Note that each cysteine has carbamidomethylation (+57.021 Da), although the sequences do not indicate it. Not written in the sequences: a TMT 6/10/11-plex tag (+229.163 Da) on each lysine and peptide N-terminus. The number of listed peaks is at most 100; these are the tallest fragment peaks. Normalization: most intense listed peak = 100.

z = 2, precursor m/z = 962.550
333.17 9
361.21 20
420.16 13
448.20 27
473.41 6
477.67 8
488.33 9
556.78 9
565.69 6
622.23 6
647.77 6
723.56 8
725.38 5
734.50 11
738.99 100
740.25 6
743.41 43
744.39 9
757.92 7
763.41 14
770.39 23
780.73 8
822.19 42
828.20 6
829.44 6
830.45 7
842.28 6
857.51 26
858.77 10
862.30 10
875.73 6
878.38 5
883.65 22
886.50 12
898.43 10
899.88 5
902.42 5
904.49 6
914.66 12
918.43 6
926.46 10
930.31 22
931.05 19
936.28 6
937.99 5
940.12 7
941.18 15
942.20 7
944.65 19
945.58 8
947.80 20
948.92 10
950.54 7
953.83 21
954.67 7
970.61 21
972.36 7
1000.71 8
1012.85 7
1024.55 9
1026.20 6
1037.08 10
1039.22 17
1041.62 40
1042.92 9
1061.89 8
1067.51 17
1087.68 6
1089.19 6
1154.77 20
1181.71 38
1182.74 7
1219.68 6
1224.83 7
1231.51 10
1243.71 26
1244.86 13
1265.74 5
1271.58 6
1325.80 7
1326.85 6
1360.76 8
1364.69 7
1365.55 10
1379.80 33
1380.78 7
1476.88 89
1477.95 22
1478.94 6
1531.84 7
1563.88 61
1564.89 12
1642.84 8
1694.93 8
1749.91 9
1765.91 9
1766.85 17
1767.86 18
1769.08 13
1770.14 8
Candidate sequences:
* MSPPQLALNPSALLSR | near certain
Monoisotopic mass: 1923.0815 Da
Backbone bonds with an ion: 10 of 15
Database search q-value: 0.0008
Species: Homo sapiens
Precursor neutral mass: 1923.085 Da
Peptide ends: one end was not made by the enzyme
Stretches of unproven order: P4-Q5, P10-A12, L13-S15
Assigned peaks: 738.99 [y14++]; 1476.88 [y14]; 1563.88 [y15]; 743.41 [y7]; 1041.62 [y10]; 1181.71 [b9]; 1379.80 [y13]; 448.20 [b2]; 857.51 [y8]; 770.39 [b5]; 1477.95 [y14 isotope]; 883.65 [b6]; 953.83 [prec-H2O++]; 970.61 [y9]; 361.21 [b1]; 1154.77 [y11]; 1067.51 [b8]; 420.16 [a2]; 1564.89 [y15 isotope]; 926.46 [a7]; 1024.55 [y10-NH3]; 333.17 [a1]; 744.39 [y7 isotope]; 1749.91 [b15]; 488.33 [y4]; 1182.74 [b9 isotope]; 1380.78 [y13 isotope]; 1531.84 [b13-H2O]; 725.38 [y7-H2O]; 1265.74 [y12-NH3]

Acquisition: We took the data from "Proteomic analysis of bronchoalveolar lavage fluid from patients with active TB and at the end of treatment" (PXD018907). Taxon: Homo sapiens. The sample: material: bronchoalveolar lavage fluid supernatant; mixed groups: active TB pretreatment and end of treatment in one TMT set; extract: albumin and IgG depleted, C18 StageTip fractionated peptides; fraction: fraction 8. The peptides result from digestion with trypsin. The peptide ions were fragmented by CID; the mass spectrometer was Orbitrap Fusion Lumos. Fragments were measured at unit resolution, so match them within 0.5 m/z.